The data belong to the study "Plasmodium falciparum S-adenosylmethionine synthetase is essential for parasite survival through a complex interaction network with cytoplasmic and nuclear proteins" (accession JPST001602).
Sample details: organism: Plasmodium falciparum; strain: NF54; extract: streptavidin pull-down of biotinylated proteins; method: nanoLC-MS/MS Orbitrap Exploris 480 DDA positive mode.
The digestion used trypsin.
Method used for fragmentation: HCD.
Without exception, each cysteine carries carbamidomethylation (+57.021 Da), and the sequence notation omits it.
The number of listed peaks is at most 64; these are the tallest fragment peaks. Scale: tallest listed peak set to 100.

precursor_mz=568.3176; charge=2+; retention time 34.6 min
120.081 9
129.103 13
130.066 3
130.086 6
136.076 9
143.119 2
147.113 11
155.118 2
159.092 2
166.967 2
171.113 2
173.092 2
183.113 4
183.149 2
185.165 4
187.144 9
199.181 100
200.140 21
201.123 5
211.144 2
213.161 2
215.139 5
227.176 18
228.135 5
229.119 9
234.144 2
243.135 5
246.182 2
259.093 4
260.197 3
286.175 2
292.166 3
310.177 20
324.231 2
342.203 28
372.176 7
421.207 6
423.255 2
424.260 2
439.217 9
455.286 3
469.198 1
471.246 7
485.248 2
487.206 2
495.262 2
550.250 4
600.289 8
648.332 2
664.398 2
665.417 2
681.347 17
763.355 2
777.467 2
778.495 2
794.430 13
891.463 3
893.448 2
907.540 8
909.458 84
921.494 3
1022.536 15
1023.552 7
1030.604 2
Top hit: LIDLLEEYK
P(correct): 99%
Chemical formula: C53H86N10O17
Monoisotopic mass: 1134.6172 Da
Precursor error: +3.0 ppm
Bond coverage: 7 of 8
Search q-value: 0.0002
Neutral mass: 1134.621 Da
Stretches of unproven order: L5-E6
Matched peaks:
147.113,y1
310.177,y2
439.217,y3
681.347,y5
794.430,y6
909.458,y7
1022.536,y8
227.176,b2
342.203,b3
455.286,b4
129.103,y1-18
130.086,y1-17
292.166,y2-18
421.207,y3-18
550.250,y4-18
199.181,a2
201.123,int ID-28
215.139,int LE-28
229.119,int ID
243.135,int LE
259.093,int EE
372.176,int LEE
471.246,int DLLE
136.076,Y immonium